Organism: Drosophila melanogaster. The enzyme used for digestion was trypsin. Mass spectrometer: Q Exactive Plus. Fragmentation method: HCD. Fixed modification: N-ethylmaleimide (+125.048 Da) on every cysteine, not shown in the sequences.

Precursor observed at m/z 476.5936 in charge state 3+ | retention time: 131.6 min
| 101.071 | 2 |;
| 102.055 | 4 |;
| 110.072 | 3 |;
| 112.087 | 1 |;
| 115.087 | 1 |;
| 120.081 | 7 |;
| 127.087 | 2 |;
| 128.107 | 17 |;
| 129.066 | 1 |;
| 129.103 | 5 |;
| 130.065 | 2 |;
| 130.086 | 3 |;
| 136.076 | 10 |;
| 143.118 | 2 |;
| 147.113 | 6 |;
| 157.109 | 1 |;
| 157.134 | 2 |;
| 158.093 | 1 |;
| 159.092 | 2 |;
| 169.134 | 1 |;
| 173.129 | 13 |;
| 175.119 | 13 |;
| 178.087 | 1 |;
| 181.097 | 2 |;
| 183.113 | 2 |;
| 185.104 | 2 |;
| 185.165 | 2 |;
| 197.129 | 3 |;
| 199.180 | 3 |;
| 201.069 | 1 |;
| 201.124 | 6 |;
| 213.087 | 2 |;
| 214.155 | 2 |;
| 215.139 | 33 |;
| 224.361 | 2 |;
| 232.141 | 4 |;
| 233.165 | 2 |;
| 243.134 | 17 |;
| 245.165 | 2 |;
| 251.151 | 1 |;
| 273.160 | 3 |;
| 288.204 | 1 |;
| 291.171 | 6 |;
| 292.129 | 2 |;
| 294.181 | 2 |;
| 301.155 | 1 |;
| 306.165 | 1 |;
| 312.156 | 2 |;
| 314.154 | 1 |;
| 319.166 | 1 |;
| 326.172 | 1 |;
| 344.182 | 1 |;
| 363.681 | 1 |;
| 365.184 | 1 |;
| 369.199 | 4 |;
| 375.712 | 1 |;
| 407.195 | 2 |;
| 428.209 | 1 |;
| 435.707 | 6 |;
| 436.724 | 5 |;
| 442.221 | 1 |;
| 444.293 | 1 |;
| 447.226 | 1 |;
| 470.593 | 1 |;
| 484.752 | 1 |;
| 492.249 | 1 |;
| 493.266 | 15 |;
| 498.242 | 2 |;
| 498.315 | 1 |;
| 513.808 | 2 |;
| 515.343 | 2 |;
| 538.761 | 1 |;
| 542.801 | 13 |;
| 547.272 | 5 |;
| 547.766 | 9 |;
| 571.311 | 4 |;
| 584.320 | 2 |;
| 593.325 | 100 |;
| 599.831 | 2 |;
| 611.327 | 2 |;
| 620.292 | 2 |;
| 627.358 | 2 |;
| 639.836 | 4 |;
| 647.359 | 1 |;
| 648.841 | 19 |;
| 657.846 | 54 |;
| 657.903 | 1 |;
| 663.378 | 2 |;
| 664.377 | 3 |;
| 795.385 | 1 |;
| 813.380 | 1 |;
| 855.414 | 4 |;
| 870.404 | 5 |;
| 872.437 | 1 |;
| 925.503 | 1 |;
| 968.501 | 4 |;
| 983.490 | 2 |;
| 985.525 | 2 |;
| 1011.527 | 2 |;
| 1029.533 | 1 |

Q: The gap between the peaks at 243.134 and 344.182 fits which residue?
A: Peak-to-peak difference 101.048; matches threonine (T), residue mass 101.048.

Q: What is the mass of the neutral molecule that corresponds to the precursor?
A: 1426.759 Da, where the mass equals 3 times (m/z − 1.00728).

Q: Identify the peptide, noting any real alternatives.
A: IETVLCEAIRR (99%)

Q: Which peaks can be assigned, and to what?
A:
102.06 immonium E
112.09 immonium R-17
157.11 y1-18
158.09 y1-17
173.13 int(TV-28)
175.12 y1
183.11 int(TV-18)
201.12 int(TV)
215.14 a2
243.13 b2
326.17 b3-18
344.18 b3
428.21 y6-17(2+)
436.72 y6(2+)
470.59 prec-18(3+)
484.75 y7-17(2+)
493.27 y7(2+)
498.32 y4-17
515.34 y4
542.80 y8(2+)
584.32 y9-18(2+)
593.33 y9(2+)
627.36 y5-17
648.84 y10-18(2+)
657.85 y10(2+)
855.41 y6-17
872.44 y6
968.50 y7-17
985.53 y7

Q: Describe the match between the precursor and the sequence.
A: The calculated m/z comes out at 476.5940, for an error of -0.9 ppm.

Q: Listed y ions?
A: y1, y4, y6, y7, y8, y9 and y10.

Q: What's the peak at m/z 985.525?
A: m/z 985.525 is identified as y7, representing the last 7 residues (LCEAIRR), charge 1+.